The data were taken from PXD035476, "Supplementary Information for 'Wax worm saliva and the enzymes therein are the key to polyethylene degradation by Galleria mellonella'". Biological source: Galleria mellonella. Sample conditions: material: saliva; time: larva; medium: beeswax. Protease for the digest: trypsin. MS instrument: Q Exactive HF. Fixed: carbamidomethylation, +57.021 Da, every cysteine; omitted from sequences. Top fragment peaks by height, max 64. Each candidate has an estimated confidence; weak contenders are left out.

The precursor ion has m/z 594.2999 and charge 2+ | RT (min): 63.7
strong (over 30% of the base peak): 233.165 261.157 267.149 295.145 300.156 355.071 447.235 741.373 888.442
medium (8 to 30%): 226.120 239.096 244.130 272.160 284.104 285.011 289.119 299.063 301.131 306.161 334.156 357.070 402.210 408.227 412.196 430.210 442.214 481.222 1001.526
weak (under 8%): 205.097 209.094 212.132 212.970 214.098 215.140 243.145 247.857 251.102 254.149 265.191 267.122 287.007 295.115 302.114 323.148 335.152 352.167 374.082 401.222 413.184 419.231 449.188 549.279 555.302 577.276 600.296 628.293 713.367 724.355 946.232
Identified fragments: y2 (261.157) | y3 (447.235) | y6 (888.442) | internal-FF (295.145) | b3 (300.156) | internal-FF-CO (267.149) | internal-FW (334.156) | internal-FFF (442.214) | internal-WN (301.131) | y7 (1001.526) | y2-NH3 (244.130) | internal-FW-CO (306.161) | y3-NH3 (430.210) | internal-LFF (408.227) | internal-FFW (481.222) | a3 (272.160) | y2-H2O (243.145) | y4-NH3 (577.276) | internal-FFFW (628.293)
Likeliest peptide: GELFFFWNK - very high
Modified residues: none | Calculated mass: 1186.5811 Da | Matched intensity: 56% | Bond coverage: 4 of 8 | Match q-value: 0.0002 | Precursor neutral mass: 1186.585 Da | Order not fixed by the main ion series: G1-E2, N8-K9